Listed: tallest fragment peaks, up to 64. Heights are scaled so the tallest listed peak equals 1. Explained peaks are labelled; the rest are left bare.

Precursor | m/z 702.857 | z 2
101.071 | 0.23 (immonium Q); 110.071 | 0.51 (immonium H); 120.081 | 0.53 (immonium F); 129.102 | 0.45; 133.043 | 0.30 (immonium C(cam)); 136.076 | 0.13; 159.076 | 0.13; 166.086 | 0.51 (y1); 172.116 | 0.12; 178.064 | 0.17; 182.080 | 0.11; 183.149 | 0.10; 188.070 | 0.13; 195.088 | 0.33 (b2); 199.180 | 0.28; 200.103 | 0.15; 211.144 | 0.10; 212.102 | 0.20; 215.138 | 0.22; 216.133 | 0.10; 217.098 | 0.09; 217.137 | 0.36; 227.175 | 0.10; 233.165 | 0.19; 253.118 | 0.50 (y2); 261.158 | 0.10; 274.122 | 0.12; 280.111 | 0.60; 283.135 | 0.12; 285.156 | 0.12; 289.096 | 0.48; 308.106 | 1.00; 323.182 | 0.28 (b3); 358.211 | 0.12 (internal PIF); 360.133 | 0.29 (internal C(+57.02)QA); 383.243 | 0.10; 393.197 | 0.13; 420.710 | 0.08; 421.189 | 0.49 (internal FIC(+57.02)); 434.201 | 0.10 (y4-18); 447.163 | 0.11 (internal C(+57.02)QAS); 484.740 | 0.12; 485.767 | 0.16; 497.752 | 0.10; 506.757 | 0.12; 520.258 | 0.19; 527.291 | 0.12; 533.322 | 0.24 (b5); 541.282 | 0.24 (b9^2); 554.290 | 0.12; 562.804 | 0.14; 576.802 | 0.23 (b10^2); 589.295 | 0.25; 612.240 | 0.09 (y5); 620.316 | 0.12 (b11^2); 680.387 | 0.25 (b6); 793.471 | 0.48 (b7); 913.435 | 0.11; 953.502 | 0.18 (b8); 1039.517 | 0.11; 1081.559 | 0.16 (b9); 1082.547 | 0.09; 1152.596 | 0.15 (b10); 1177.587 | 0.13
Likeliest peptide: HGKPIFIC(+57.02)QASF (prob. 99%)
Elemental formula: C65H97N17O16S; Share of listed intensity explained: 45%; Bond coverage: 9 of 11; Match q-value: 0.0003; Source protein: Acyl-coenzyme A thioesterase 8 (ACOT8, O14734); Species: Homo sapiens

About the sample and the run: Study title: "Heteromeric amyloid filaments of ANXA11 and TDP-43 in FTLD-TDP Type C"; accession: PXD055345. Sampled organism(s): Homo sapiens. Sample conditions: material: prefrontal cortex, sarkosyl-insoluble filament extract; clinical group: FTLD-TDP type C; extract: sarkosyl-insoluble, chymotrypsin digest; fraction: 2. Digest: chymotrypsin. Spectra from Q Exactive Plus, fragmentation method HCD.